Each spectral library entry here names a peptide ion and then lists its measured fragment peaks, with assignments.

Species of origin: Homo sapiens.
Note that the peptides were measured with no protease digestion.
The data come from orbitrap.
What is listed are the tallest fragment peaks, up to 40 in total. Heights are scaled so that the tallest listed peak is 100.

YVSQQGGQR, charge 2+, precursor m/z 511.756
101.071|2.20 "immonium Q"; 105.066|2.17; 129.102|1.47; 136.076|40.62 "immonium Y"; 143.155|6.88; 171.077|1.59
171.187|1.71; 175.120|4.74 "y1"; 187.108|1.33 "internal VS"; 189.087|1.49; 216.099|4.88 "internal SQ"; 235.145|61.62 "a2"
263.139|15.20 "b2"; 344.157|1.60 "internal SQQ"; 360.198|1.62 "y3"; 417.222|16.03 "y4"; 502.747|1.35 "p-18^2"; 517.275|3.32
528.250|3.46 "y5-17"; 545.280|16.69 "y5"; 655.329|2.63; 656.310|2.78 "y6-17"; 673.339|8.60 "y6"; 705.357|1.39
742.355|1.89 "y7-18"; 743.344|7.18 "y7-17"; 760.371|100.00 "y7"; 834.395|1.50; 859.439|6.48 "y8"; 1021.505|8.81
ID confidence: very strong, 99%

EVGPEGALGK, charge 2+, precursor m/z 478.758
70.066|26.83 "immonium P"; 72.082|14.70 "immonium V"; 84.081|4.78 "immonium K-17"; 86.097|10.38 "immonium L/I"; 102.055|5.54 "a1"; 120.081|4.66
127.087|17.42 "internal GP-28"; 129.103|10.11 "y1-18"; 143.118|4.86; 147.113|7.07 "y1"; 155.082|21.12 "internal GP"; 159.077|8.15
175.120|6.62; 183.113|39.82; 186.124|5.26 "y2-18"; 201.124|68.99 "a2"; 204.135|23.32 "y2"; 211.108|20.50 "b2-18"
227.103|7.25 "internal PE"; 229.119|10.50 "b2"; 261.156|6.15; 284.124|16.82 "internal GPE"; 317.219|13.77 "y3"; 342.734|7.73
445.278|38.89 "y5"; 525.267|7.03 "internal PEGALG"; 533.231|4.75; 551.246|5.72 "b6-18"; 556.311|14.09 "y6-18"; 572.356|5.90
574.321|26.90 "y6"; 653.357|7.66 "y7-18"; 669.404|26.83; 671.373|75.15 "y7"; 684.464|8.86; 710.379|13.15 "y8-18"
726.421|9.89; 728.395|100.00 "y8"; 797.463|5.22; 957.518|9.05
ID confidence: very strong, 99%

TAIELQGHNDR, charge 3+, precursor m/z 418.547
102.055|2.69 "immonium E"; 110.072|40.84 "immonium H"; 129.103|3.20; 138.067|3.86; 145.098|12.49 "a2"; 157.134|2.44
164.119|3.08; 171.113|2.36; 173.093|7.84 "b2"; 175.119|9.91 "y1"; 201.087|2.93; 201.124|5.22
209.140|25.71; 215.140|4.64; 237.135|12.93; 243.134|4.96; 355.157|2.39 "y6-17^2"; 389.252|2.33
514.311|6.96; 518.295|3.65; 541.254|2.44 "y4"; 598.271|11.25 "y5"; 701.338|4.13; 714.430|2.78
726.328|6.77 "y6"; 798.388|4.20; 801.458|5.64; 818.484|17.40; 839.414|10.20 "y7"; 930.506|2.43
947.525|7.63; 950.458|6.08; 968.454|6.30 "y8"; 1000.556|6.69; 1018.564|100.00; 1099.620|5.00
1117.634|68.12; 1236.686|4.76; 1252.694|9.33; 1254.691|67.38
ID confidence: very strong, 99%

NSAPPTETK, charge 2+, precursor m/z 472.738
70.066|5.80 "immonium P"; 84.081|1.61 "immonium K-17"; 87.056|4.58 "a1"; 88.040|4.93; 120.081|2.12; 129.066|2.55
129.103|4.19 "y1-18"; 141.102|1.61 "internal AP-28"; 147.113|1.92 "y1"; 157.061|4.32; 169.097|1.83 "internal AP"; 174.088|8.62 "a2"
175.120|2.23; 184.072|2.71 "b2-18"; 185.056|3.60 "b2-17"; 202.082|24.49 "b2"; 216.739|1.58; 227.115|4.25
228.097|2.99; 238.081|2.46; 248.161|3.66 "y2"; 255.110|6.19 "b3-18"; 256.092|6.41 "b3-17"; 261.154|1.68
272.171|1.48; 273.120|9.27 "b3"; 420.710|1.62; 425.204|4.39 "internal PPTE"; 484.262|1.72; 544.262|5.58
557.284|3.49; 575.305|18.33 "y5"; 654.347|5.07 "y6-18"; 672.356|100.00 "y6"; 743.396|14.21 "y7"; 771.405|1.81
830.422|1.83 "y8"; 840.410|3.11; 926.465|3.70; 943.498|12.88
ID confidence: very strong, 99%

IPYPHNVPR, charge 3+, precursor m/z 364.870
86.097|39.34 "immonium L/I"; 110.072|2.24 "immonium H"; 136.076|2.74 "immonium Y"; 166.062|1.82; 207.124|1.79 "internal PH-28"; 217.658|1.34
233.129|26.53 "internal PY-28"; 235.119|5.20 "internal PH"; 261.125|6.35 "internal PY"; 272.172|2.05 "y2"; 371.241|2.26 "y3"; 441.735|4.54 "y7^2"
448.230|1.17 "internal PHNV"; 485.284|19.72 "y4"; 622.344|42.56 "y5"; 632.327|3.61; 719.398|100.00 "y6"; 864.439|1.33
882.457|2.65 "y7"; 979.511|9.37 "y8"
ID confidence: very strong, 99%